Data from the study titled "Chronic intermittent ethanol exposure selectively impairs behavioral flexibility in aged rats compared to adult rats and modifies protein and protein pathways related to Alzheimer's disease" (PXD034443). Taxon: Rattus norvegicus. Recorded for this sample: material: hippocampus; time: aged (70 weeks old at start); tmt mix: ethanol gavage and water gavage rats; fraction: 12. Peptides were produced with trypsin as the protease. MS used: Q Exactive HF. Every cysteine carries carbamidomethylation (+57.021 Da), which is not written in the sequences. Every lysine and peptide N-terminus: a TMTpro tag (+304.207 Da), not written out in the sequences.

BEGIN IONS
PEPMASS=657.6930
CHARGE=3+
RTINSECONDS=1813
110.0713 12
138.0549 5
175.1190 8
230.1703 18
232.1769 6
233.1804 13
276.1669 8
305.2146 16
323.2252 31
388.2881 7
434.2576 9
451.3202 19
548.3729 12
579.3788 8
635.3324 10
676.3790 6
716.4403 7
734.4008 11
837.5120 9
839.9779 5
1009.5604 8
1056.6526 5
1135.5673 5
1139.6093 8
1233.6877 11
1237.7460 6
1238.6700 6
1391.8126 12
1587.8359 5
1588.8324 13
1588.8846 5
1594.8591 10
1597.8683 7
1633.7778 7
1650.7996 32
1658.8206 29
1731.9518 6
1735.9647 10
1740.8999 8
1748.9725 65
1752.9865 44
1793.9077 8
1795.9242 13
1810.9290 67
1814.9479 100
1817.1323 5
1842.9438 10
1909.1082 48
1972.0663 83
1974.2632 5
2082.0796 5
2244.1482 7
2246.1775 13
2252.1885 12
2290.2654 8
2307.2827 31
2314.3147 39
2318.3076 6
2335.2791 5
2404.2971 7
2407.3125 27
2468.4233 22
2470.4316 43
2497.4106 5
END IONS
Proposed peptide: ESNVVEGDKETR
Certainty: 90%
PTMs: only the fixed ones | Precursor mass error: +0.3 ppm | Intensity explained: 7% | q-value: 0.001 | Neutral mass: 1970.057 Da | Order taken from the database: S2-N3, V5-E6, G7-D8, K9-E10
Peaks accounted for:
- y1, 175.1190
- y2, 276.1669
- tag ion, 305.2146
- b1, 434.2576
- b3, 635.3324
- b4, 734.4008
- y4, 837.5120
- y6, 1009.5604